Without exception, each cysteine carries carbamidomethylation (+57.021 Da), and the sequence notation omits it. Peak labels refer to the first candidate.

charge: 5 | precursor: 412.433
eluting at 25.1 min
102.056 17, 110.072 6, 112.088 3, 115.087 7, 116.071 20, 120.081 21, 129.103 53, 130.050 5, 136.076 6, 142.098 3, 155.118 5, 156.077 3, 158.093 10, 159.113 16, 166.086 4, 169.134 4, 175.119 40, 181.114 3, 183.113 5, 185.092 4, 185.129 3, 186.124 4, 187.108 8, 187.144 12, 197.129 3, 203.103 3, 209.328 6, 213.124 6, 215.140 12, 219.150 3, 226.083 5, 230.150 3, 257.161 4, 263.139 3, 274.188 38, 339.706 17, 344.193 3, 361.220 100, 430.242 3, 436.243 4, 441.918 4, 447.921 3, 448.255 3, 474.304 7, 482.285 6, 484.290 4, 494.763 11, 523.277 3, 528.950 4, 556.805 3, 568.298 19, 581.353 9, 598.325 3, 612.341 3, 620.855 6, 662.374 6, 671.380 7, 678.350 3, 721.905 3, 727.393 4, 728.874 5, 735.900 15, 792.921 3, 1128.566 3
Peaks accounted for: immonium E = 102.056; immonium R-NH3 = 112.088; y1-NH3 = 158.093; int SV-CO = 159.113; y1 = 175.119; y3++ = 181.114; int GK = 186.124; int SV = 187.108; int TL-CO = 187.144; int TL-H2O = 197.129; b2-NH3 = 213.124; int TL = 215.140; b2 = 230.150; y2-NH3 = 257.161; y2 = 274.188; y3-NH3 = 344.193; y3 = 361.220; b12+++ = 447.921; b12+++ M+1 = 448.255; y4 = 474.304; b14+++ = 528.950; b11-NH3++ = 612.341; b11++ = 620.855; b12-H2O++ = 662.374; b12++ = 671.380; b13-NH3++ = 727.393; y12-NH3++ = 728.874; b13++ = 735.900; b14++ = 792.921
Candidate peptides:
  KTLGGKEIRQETENISVR (90%)
Calculated mass: 2057.1229 Da
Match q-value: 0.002

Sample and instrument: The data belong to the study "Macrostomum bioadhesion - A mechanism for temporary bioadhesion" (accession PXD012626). The sample was sourced from Macrostomum lignano. Footprint, tail tissue or PNA pull-down proteins reduced (DTT), alkylated (iodoacetamide), digested with trypsin, chymotrypsin, V8, LysC or LysN, ZipTip C18 cleanup; nano-HPLC C18 column coupled to Q Exactive. Proteins were subjected to digestion with Lys-N. Fragmentation: HCD; instrument: Q Exactive.